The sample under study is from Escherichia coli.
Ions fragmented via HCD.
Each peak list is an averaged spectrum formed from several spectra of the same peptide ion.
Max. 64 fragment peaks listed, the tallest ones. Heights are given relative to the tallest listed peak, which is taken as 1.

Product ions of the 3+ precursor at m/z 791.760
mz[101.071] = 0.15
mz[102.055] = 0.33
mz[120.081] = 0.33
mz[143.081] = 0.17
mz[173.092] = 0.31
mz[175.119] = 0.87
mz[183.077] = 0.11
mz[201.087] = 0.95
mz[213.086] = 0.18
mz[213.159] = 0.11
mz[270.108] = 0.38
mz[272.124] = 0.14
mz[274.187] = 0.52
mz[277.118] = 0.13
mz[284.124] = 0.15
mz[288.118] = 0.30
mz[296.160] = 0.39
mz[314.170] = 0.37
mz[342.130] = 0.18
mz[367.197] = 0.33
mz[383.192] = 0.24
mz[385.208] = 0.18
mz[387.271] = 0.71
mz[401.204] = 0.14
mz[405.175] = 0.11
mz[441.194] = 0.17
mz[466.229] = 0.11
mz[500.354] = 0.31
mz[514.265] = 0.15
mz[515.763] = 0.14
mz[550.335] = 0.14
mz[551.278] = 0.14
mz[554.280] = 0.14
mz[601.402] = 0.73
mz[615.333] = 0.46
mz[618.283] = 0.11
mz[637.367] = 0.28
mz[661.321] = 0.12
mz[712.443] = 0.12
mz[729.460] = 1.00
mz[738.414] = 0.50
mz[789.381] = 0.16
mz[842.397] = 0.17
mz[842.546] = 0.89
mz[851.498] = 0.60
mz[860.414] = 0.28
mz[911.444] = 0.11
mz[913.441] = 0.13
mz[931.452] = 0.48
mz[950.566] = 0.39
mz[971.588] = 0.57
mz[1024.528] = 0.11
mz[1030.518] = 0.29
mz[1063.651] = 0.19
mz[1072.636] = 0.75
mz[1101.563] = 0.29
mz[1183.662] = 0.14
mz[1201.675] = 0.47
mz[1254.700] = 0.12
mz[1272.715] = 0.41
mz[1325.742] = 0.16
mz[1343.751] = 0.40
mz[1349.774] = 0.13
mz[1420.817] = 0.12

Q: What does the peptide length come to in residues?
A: Number of residues: 22.

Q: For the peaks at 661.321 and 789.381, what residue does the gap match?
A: A residue mass of 128.059, that of glutamine (Q), matches the observed gap of 128.060.

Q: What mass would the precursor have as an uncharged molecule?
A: Multiplying (m/z − 1.00728) by 3 gives a neutral mass of 2372.258 Da.

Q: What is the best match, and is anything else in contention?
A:
* EALAFEQAAVAAETELQTLLVR: 0.99

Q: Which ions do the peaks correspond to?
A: {"immonium Q": 101.071, "a1": 102.055, "immonium F": 120.081, "int. AA": 143.081, "a2": 173.092, "y1": 175.119, "b2-H2O": 183.077, "b2": 201.087, "int. LV": 213.159, "int. AAE": 272.124, "y2": 274.187, "int. FE": 277.118, "b3-H2O": 296.160, "b3": 314.170, "b4-H2O": 367.197, "b4": 385.208, "y3": 387.271, "int. FEQ": 405.175, "y4": 500.354, "b5-H2O": 514.265, "y5": 601.402, "b6": 661.321, "y6": 729.460, "b7": 789.381, "b8-H2O": 842.397, "y7": 842.546, "b8": 860.414, "b9-H2O": 913.441, "b9": 931.452, "y8": 971.588, "b10": 1030.518, "y9": 1072.636, "b11": 1101.563, "y10-H2O": 1183.662, "y10": 1201.675, "y11-H2O": 1254.700, "y11": 1272.715, "y12-H2O": 1325.742, "y12": 1343.751}

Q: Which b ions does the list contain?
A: b2, b3, b4, b6, b7, b8, b9, b10 and b11.

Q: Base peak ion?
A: The signal at m/z 729.460 is annotated y6: the last 6 residues (QTLLVR), charge 1+.

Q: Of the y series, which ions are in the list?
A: y1, y2, y3, y4, y5, y6, y7, y8, y9, y10, y11 and y12.